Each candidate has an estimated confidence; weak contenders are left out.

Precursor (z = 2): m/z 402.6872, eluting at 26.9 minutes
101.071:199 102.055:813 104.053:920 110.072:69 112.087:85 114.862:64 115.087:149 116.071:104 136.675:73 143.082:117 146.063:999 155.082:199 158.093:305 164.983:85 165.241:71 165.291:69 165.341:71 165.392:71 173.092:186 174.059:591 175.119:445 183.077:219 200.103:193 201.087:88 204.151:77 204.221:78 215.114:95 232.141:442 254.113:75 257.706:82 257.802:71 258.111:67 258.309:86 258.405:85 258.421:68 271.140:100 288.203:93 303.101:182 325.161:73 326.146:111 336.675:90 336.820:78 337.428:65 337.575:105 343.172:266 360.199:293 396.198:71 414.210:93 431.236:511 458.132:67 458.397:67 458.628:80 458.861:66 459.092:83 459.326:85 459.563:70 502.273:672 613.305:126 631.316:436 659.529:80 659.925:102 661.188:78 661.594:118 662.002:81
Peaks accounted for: 175.119 -> y1+ +R, 232.141 -> y2+ +G, 360.199 -> y3+ +Q, 431.236 -> y4+ +A, 502.273 -> y5+ +A, 631.316 -> y6+ +E, 174.059 -> b1+ +(+42.01)-M, 303.101 -> b2+ +E, 158.093 -> y1-NH3+, 215.114 -> y2-NH3+, 343.172 -> y3-NH3+, 414.210 -> y4-NH3+, 613.305 -> y6-H2O+, 146.063 -> a1+, 115.087 -> int AA-CO, 143.082 -> int AA, 173.092 -> int EA-CO, 183.077 -> int EA-H2O, 200.103 -> int AQ, 201.087 -> int EA, 271.140 -> int AAQ, 101.071 -> immonium Q, 102.055 -> immonium E, 104.053 -> immonium M, 112.087 -> immonium R-NH3
Match: (+42.01)-MEAAQGR (confidence 0.99)
PTMs: acetylation on the N-terminus | Calculated mass: 803.3596 Da | Share of listed intensity explained: 73% | Protein match: BLOC-1-related complex subunit 6 (Borcs6, Q9D6W8) | Position in protein: 1-7 | Organism: Mus musculus | Residues whose order the peaks leave open: none

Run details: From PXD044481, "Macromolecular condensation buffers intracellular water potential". Species sampled: Mus musculus. Sample details: material: primary lung fibroblasts; tmt channels: control, hypoosmotic, hyperosmotic, low temperature, high temperature (duplicates) mixed in one run. Proteins were subjected to digestion with trypsin. Tandem mass spectra were obtained on Q Exactive by means of HCD fragmentation.